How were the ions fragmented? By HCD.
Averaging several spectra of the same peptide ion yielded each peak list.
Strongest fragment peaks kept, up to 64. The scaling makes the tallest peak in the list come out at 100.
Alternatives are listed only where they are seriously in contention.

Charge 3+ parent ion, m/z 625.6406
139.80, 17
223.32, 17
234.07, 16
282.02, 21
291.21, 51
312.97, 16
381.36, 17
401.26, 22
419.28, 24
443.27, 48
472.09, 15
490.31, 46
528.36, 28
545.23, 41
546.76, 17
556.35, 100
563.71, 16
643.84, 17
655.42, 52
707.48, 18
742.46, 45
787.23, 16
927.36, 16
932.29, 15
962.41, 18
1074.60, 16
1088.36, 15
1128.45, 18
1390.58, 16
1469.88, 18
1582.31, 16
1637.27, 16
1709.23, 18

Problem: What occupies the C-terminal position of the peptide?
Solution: Lysine, written K.

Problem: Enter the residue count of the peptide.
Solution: Residues: 14.

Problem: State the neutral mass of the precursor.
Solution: 1873.900 Da, found by subtracting 1.00728 from the m/z and multiplying the difference by 3.

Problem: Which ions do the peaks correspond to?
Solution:
* 291.21 = y1
* 419.28 = y2
* 490.31 = y3
* 443.27 = b3
* 556.35 = b4
* 655.42 = b5
* 742.46 = b6
* 401.26 = y2-H2O
* 528.36 = a4

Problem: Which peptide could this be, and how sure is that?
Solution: (+144.10)-LQGIVSW(+15.99)GS(+79.97)GC(+57.02)AQK(+144.10) - high, 98%

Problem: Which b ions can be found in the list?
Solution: b3, b4, b5 and b6.

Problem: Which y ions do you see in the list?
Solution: y1, y2 and y3.